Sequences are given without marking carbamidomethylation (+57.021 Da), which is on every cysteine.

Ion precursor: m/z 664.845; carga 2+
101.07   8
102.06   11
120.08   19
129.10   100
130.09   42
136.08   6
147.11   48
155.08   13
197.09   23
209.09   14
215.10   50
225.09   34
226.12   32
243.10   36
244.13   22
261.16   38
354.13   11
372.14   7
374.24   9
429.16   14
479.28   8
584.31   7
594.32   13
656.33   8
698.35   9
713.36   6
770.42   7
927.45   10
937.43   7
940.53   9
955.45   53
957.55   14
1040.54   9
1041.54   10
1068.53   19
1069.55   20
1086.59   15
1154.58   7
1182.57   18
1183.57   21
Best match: [Delta:H(2)C(2)]-DTEGLRQELNK 90%
Calculated monoisotopic mass: 1327.6732 Da
Explained intensity: 83%
Backbone bonds with an ion: 8 of 10
From protein: Apolipoprotein A-I (APOA1, A0A9L0RR06)
Protein positions: 101-111
Protein's organism: Equus caballus
Precursor neutral mass: 1327.675 Da
Peak labels:
147.11 → y1
261.16 → y2
374.24 → y3
957.55 → y8
479.28 → y8^2
1086.59 → y9
594.32 → y10^2
243.10 → b2
372.14 → b3
429.16 → b4
698.35 → b6
955.45 → b8
1068.53 → b9
1182.57 → b10
129.10 → y1-18
130.09 → y1-17
244.13 → y2-17
770.42 → y6-17
940.53 → y8-17
225.09 → b2-18
354.13 → b3-18
937.43 → b8-18
215.10 → a2
927.45 → a8
1040.54 → a9
1154.58 → a10
656.33 → p-17^2
101.07 → imm Q
102.06 → imm E
1041.54 → a9 iso1
1183.57 → b10 iso1

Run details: The sample under study is from Equus caballus. Sample conditions: material: synovial fluid; extract: ProteoMiner depleted. Proteolysis: trypsin. Mass spectrometer: Q Exactive.